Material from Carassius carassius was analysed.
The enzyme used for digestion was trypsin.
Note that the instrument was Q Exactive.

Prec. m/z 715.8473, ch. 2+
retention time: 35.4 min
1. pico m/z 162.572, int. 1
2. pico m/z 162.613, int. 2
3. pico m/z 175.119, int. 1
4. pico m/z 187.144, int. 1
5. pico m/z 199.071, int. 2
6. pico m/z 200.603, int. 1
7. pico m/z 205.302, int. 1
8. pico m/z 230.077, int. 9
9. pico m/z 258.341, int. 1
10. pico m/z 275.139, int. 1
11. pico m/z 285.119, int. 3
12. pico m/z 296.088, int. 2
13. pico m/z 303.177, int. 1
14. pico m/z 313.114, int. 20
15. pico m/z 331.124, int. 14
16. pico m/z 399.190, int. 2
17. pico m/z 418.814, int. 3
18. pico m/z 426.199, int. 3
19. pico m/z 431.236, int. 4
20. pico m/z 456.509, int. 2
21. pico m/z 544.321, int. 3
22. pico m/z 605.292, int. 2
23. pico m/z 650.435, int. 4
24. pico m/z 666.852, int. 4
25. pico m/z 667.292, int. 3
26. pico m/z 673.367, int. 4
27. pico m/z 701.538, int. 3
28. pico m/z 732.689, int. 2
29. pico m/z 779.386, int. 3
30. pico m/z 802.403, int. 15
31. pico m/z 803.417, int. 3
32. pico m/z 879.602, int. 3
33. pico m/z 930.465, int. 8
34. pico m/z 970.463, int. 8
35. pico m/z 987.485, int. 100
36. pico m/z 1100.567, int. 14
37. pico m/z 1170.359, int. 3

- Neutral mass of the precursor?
  The neutral mass is 1429.680 Da, from (m/z − 1.00728) × 2.

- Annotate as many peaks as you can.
  987.485 -> y8+, 313.114 -> b3-H2O+, 802.403 -> y6+, 1100.567 -> y9+, 331.124 -> b3+, 230.077 -> b2+, 970.463 -> y8-NH3+, 930.465 -> y7+, 673.367 -> y5+, 431.236 -> y3+, 544.321 -> y4+, 426.199 -> b4-H2O+, 303.177 -> y2+, 175.119 -> y1+

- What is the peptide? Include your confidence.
  DNTIGQEEIQQR (prob. 99%)

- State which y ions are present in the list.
  y1, y2, y3, y4, y5, y6, y7, y8 and y9.